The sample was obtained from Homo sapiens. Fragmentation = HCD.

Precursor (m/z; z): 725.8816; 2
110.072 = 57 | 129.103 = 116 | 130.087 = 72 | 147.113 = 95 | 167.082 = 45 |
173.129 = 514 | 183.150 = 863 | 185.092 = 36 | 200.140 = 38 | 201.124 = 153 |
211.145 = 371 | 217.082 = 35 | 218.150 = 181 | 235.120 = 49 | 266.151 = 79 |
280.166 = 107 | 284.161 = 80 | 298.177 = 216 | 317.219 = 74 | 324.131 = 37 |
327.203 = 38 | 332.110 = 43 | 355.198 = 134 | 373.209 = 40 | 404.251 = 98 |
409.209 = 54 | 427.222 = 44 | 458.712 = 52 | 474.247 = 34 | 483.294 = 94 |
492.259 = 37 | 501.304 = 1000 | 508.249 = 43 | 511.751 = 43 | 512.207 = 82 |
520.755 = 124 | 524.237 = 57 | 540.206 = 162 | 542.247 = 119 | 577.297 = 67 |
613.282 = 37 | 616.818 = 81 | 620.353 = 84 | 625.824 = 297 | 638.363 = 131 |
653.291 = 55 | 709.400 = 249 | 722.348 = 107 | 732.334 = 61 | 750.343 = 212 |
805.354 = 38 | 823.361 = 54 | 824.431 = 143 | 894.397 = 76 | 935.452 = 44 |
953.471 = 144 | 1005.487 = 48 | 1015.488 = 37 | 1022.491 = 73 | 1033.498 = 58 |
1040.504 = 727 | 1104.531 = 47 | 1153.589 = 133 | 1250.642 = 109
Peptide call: SLPLSEDAHPSVAK
Confidence: high
Elemental formula: C63H103N17O22 | Precursor error: +1.6 ppm | Explained intensity: 84% | Protein's organism: Homo sapiens | Measured neutral mass: 1449.749 Da
Peak assignments:
- y1, 147.113
- y2, 218.150
- y3, 317.219
- y4, 404.251
- y5, 501.304
- y6, 638.363
- y7, 709.400
- y8, 824.431
- y9, 953.471
- y10, 1040.504
- y10++, 520.755
- y11, 1153.589
- y11++, 577.297
- y12, 1250.642
- y12++, 625.824
- b2, 201.124
- b3, 298.177
- y1-H2O, 129.103
- y1-NH3, 130.087
- y2-H2O, 200.140
- y5-H2O, 483.294
- y6-H2O, 620.353
- y9-H2O, 935.452
- y10-H2O, 1022.491
- y10-H2O++, 511.751
- y12-H2O++, 616.818
- b3-H2O, 280.166
- a2, 173.129
- PS-H2O internal, 167.082
- LP-CO internal, 183.150
- PS internal, 185.092
- LP internal, 211.145
- SE internal, 217.082
- HP internal, 235.120
- PSV-H2O internal, 266.151
- PSV internal, 284.161
- DAH internal, 324.131
- SED internal, 332.110
- PSVA internal, 355.198
- PLSE internal, 427.222
- PLSED internal, 542.247
- PLSEDA internal, 613.282
- imm. H, 110.072